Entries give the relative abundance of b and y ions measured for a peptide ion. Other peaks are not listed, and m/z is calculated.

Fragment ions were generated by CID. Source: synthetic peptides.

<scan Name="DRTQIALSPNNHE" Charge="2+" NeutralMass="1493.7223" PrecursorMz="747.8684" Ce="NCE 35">
<productMz>272.135 285.119 343.185 373.183 399.162 399.727 405.691 491.769 501.242 513.205 548.791 605.812 610.258 612.304 614.326 674.342 685.363 690.355 697.290 798.447 810.374 881.411 885.479 982.532 994.495 1096.575 1210.617 1223.601</productMz>
<i>2 9 3 2 6 1 1 1 6 3 3 2 65 2 33 87 28 100 76 97 14 25 86 2 5 17 40 6</i>
<ann>"b2+" "y2+" "b6++" "b3+" "y3+" "b7++" "y7++" "b9++" "b4+" "y4+" "b10++" "b11++" "y5+" "y11++" "b5+" "b12++" "b6+" "y12++" "y6+" "b7+" "y7+" "y8+" "b8+" "b9+" "y9+" "b10+" "b11+" "y11+"</ann>
</scan>

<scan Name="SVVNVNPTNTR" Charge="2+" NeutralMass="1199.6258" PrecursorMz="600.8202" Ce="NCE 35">
<productMz>187.108 276.167 286.176 390.210 400.219 401.214 458.236 491.257 499.287 507.770 557.304 588.310 613.330 702.353 710.383 801.421 811.431 915.464 925.474 1014.533 1026.521</productMz>
<i>4 10 7 5 10 2 2 3 45 73 1 58 14 100 1 18 2 26 6 8 2</i>
<ann>"b2+" "y2+" "b3+" "y3+" "b4+" "y7++" "y8++" "y4+" "b5+" "y9++" "y10++" "y5+" "b6+" "y6+" "b7+" "y7+" "b8+" "y8+" "b9+" "y9+" "b10+"</ann>
</scan>

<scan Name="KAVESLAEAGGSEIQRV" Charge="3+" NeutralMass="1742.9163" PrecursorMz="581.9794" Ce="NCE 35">
<productMz>274.187 366.206 394.717 402.246 414.727 423.227 428.250 450.245 458.746 478.756 507.267 515.330 523.267 550.783 558.786 615.304 628.366 644.373 658.844 671.846 699.404 731.405 735.875 788.426 813.926 828.446 845.448 899.483 956.505 1013.526</productMz>
<i>33 5 8 40 18 5 5 35 8 25 15 55 8 28 3 43 8 18 5 38 10 10 100 12 70 28 15 15 10 5</i>
<ann>"y2+" "y6++" "y7++" "y3+" "b8++" "y8++" "b4+" "b9++" "y9++" "b10++" "b11++" "y4+" "y10++" "b12++" "y11++" "b13++" "b6+" "y5+" "y13++" "b14++" "b7+" "y6+" "b15++" "y7+" "b16++" "b8+" "y8+" "b9+" "b10+" "b11+"</ann>
</scan>